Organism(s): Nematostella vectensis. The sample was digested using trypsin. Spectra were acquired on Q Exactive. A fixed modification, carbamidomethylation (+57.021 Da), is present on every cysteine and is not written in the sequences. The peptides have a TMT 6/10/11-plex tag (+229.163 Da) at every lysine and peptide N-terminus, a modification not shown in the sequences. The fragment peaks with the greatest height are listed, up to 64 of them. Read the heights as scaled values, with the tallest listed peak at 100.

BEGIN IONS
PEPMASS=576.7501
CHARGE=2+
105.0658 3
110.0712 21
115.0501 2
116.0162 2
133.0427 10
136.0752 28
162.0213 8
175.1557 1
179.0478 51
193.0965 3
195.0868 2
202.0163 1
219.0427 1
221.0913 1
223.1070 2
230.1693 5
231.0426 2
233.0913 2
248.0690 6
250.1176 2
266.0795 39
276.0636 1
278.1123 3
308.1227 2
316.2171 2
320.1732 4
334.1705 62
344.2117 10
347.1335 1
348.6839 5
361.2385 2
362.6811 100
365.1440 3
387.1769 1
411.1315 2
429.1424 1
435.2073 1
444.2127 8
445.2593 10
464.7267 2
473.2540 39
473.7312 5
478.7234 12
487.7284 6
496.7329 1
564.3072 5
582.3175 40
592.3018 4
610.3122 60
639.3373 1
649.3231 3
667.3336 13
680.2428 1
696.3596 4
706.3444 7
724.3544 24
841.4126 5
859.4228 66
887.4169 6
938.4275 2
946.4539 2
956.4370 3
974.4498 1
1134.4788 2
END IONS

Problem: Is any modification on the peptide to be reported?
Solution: No, none to report.

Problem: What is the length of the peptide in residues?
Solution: Residue count: 8.

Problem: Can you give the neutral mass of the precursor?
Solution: 1151.486 Da, obtained as 2 × (m/z − 1.00728).

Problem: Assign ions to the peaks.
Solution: 179.05 is y1; 266.08 is y2; 429.14 is y3; 680.24 is y6; 344.21 is b1; 473.25 is b2; 610.31 is b3; 667.33 is b4; 334.17 is b4 2+; 724.35 is b5; 362.68 is b5 2+; 887.42 is b6; 444.21 is b6 2+; 974.45 is b7; 487.73 is b7 2+; 248.07 is y2-H2O; 411.13 is y3-H2O; 592.30 is b3-H2O; 649.32 is b4-H2O; 706.34 is b5-H2O; 435.21 is b6-H2O 2+; 956.44 is b7-H2O; 478.72 is b7-H2O 2+; 316.22 is a1; 445.26 is a2; 582.32 is a3; 639.34 is a4; 696.36 is a5; 859.42 is a6; 946.45 is a7; 115.05 is internal-GG; 193.10 is internal-GY-CO; 195.09 is internal-HG; 221.09 is internal-GY; 278.11 is internal-GGY; 308.12 is internal-GYS; 365.14 is internal-GGYS; 110.07 is immonium H; 133.04 is immonium C(cam); 136.08 is immonium Y; 230.17 is cleaved tag

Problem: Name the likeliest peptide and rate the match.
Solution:
1. NEHGGYSC - very strong

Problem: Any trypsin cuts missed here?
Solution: Zero missed sites.

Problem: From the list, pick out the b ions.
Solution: b1, b2, b3, b4, b5, b6 and b7.

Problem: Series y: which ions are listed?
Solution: y1, y2, y3 and y6.

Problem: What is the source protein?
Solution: EGF-like domain-containing protein (NEMVEDRAFT_v1g197208, A7RHH9), residues 233 to 240; number of other genes with the same peptide: 1.